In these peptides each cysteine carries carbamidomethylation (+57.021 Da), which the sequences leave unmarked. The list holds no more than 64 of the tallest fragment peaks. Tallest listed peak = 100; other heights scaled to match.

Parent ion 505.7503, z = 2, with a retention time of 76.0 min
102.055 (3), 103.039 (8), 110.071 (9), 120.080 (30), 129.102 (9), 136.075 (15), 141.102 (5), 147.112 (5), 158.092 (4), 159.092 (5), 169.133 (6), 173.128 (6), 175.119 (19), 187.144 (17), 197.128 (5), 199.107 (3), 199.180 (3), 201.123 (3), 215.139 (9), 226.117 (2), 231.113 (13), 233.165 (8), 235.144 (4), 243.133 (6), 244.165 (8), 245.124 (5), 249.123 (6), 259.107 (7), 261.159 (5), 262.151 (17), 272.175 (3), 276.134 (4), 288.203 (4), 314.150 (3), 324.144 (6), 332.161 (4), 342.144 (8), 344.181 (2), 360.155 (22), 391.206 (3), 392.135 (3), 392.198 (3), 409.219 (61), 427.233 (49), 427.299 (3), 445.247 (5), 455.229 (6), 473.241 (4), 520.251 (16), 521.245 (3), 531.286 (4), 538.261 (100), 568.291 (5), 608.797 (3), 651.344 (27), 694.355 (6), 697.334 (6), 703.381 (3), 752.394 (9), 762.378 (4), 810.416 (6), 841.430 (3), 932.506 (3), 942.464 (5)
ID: [-18.0106]-EFTLEFSR
ID confidence: medium
Not ruled out: none found
Neutral mass: 1009.486 Da
Identified fragments:
538.261 y4
409.219 y3
120.080 imm. F
651.344 y5
360.155 b3
175.119 y1
187.144 internal-TL-CO
262.151 y2
520.251 y4-H2O
231.113 a2
752.394 y6
215.139 internal-TL
342.144 b3-H2O
259.107 b2
243.133 internal-LE
249.123 internal-FT
455.229 b4-H2O
245.124 y2-NH3
197.128 internal-TL-H2O
445.247 a4
158.092 y1-NH3
332.161 a3
473.241 b4
391.206 y3-H2O
102.055 imm. E
344.181 internal-TLE

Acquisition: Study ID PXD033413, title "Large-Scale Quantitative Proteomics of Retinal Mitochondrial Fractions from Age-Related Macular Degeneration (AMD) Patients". Sample organism: Homo sapiens. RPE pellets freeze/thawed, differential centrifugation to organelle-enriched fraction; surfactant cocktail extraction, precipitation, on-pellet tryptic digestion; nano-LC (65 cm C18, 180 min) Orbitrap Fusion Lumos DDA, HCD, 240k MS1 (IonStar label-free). Recorded for this sample: material: retinal pigment epithelium, organelle-enriched fraction; clinical group: no AMD (Minnesota Grading System stage 1). Cleavage enzyme: trypsin. Instrument used: Orbitrap Fusion Lumos.